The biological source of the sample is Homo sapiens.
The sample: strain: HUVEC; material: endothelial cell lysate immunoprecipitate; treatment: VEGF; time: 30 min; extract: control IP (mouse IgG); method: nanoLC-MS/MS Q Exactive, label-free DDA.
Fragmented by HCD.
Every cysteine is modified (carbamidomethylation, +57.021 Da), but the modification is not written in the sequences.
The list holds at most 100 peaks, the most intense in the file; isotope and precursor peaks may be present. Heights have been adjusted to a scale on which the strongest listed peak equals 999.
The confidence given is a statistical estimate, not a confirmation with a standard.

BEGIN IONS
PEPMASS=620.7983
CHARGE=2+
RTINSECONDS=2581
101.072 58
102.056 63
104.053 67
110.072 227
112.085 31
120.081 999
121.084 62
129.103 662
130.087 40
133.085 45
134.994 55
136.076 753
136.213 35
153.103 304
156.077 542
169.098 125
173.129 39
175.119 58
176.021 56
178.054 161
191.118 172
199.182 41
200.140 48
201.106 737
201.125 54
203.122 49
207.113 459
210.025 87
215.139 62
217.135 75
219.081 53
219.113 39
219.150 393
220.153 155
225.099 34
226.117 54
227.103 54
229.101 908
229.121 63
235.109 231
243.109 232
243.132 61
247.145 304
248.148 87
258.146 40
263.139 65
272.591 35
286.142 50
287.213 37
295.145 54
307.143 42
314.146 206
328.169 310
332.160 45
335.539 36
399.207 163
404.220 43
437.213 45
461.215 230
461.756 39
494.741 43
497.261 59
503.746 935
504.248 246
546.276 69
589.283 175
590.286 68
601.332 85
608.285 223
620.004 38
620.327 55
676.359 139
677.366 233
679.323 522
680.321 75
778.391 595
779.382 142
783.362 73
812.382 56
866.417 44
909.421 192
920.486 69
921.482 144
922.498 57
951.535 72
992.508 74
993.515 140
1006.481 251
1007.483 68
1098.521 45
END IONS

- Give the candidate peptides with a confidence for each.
  YAPMVAFFASH (prob. 99%)

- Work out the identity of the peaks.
  y1: 156.08
y2: 243.11
y3: 314.15
y4: 461.22
y5: 608.29
y6: 679.32
y7: 778.39
y8: 909.42
y9: 1006.48
y9++: 503.75
b2: 235.11
b3: 332.16
y2-H2O: 225.10
y9-H2O++: 494.74
a2: 207.11
int. AP: 169.10
int. AF-CO: 191.12
int. PM-CO: 201.11
int. AF: 219.11
int. PM: 229.10
int. FF: 295.15
int. PMV: 328.17
int. APMV: 399.21
int. PMVAF: 546.28
immonium M: 104.05
immonium H: 110.07
immonium F: 120.08
immonium Y: 136.08
immonium F isotope: 121.08
y9++ isotope: 504.25
y6 isotope: 680.32
y9 isotope: 1007.48

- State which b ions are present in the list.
  b2 and b3.